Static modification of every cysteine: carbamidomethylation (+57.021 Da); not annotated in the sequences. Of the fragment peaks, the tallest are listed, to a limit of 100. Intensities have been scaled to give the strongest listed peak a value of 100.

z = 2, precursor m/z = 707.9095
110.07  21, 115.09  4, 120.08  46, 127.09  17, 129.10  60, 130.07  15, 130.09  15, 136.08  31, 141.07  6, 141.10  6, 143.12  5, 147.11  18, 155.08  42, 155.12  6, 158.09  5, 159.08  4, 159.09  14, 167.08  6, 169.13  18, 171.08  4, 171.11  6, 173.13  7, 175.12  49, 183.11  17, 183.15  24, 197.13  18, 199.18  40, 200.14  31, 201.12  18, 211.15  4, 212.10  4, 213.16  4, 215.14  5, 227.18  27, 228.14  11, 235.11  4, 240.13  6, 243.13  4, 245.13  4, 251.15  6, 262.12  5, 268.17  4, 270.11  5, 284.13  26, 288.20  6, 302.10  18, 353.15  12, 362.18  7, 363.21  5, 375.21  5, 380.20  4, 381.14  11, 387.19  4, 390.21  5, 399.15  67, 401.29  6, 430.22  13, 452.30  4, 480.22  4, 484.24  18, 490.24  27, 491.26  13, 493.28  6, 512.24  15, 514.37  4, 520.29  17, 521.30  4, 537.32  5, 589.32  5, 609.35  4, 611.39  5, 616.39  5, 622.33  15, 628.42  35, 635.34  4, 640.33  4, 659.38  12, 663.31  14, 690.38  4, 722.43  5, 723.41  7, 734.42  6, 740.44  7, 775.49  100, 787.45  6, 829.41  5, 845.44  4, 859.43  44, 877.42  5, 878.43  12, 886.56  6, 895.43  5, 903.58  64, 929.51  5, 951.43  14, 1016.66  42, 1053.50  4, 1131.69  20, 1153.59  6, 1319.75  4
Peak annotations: 120.08 [F immonium] | 127.09 [a2] | 155.08 [b2] | 158.09 [y1-NH3] | 175.12 [y1] | 199.18 [internal LI-CO] | 200.14 [internal NL-CO] | 227.18 [internal LI] | 228.14 [internal NL] | 262.12 [internal FN] | 284.13 [b3] | 288.20 [y2] | 302.10 [internal GED] | 375.21 [internal FNL] | 381.14 [b4-H2O] | 390.21 [internal KFN] | 399.15 [b4] | 401.29 [y3] | 452.30 [y7 2+] | 484.24 [a5] | 512.24 [b5] | 514.37 [y4] | 611.39 [y5-NH3] | 622.33 [b6-H2O] | 628.42 [y5] | 640.33 [b6] | 659.38 [y11 2+] | 775.49 [y6] | 886.56 [y7-NH3] | 903.58 [y7] | 1016.66 [y8] | 1131.69 [y9]
Assignment: PGEDLKFNLILR
How sure: 0.99
Modifications: none | Elemental formula: C65H107N17O18 | Monoisotopic mass: 1413.7980 Da | Matched intensity: 53% | Bonds covered: 11 of 11 | Protein: Elongation factor Tu, mitochondrial (TUFM, P49411) | Residues: 403-414 | Taxon: Homo sapiens

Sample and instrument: The sample was prepared from Homo sapiens. Fragmentation: HCD.